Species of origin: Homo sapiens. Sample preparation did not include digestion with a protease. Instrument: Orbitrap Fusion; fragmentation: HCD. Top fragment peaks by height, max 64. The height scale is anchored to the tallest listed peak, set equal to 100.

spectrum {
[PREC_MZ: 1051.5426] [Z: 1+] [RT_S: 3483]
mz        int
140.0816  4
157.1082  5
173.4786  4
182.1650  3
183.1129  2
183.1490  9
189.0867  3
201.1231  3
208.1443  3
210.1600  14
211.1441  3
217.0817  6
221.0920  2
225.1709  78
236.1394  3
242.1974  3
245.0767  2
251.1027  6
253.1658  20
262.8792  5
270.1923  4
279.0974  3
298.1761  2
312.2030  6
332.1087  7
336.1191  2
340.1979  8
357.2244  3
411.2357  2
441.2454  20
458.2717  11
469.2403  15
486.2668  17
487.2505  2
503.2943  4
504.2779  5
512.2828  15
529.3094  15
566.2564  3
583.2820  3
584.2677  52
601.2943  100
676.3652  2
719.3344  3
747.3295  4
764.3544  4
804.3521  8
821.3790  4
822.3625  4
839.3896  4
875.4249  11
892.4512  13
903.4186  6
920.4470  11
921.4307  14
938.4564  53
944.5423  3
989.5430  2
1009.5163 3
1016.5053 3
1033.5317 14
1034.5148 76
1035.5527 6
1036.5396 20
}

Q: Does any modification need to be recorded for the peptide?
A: No, none.

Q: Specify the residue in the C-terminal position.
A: Leucine or isoleucine, i.e. L/I.

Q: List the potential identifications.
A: RLSEDYGVL 0.99

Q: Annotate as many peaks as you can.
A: 270.1923 (b2), 357.2244 (b3), 486.2668 (b4), 601.2943 (b5), 764.3544 (b6), 821.3790 (b7), 920.4470 (b8), 469.2403 (b4-NH3), 583.2820 (b5-H2O), 584.2677 (b5-NH3), 747.3295 (b6-NH3), 804.3521 (b7-NH3), 903.4186 (b8-NH3), 242.1974 (a2), 458.2717 (a4), 892.4512 (a8), 1033.5317 (prec-H2O), 1034.5148 (prec-NH3), 183.1129 (int LS-H2O), 189.0867 (int SE-CO), 201.1231 (int LS), 217.0817 (int SE), 221.0920 (int YG), 245.0767 (int ED), 251.1027 (int DY-CO), 279.0974 (int DY), 332.1087 (int SED), 336.1191 (int DYG)

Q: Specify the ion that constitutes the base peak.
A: The peak at m/z 601.2943 is the ion b5, which here means the first 5 residues (RLSED), charge 1+.

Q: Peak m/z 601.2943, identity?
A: What appears at m/z 601.2943 is b5, namely the first 5 residues (RLSED), charge 1+.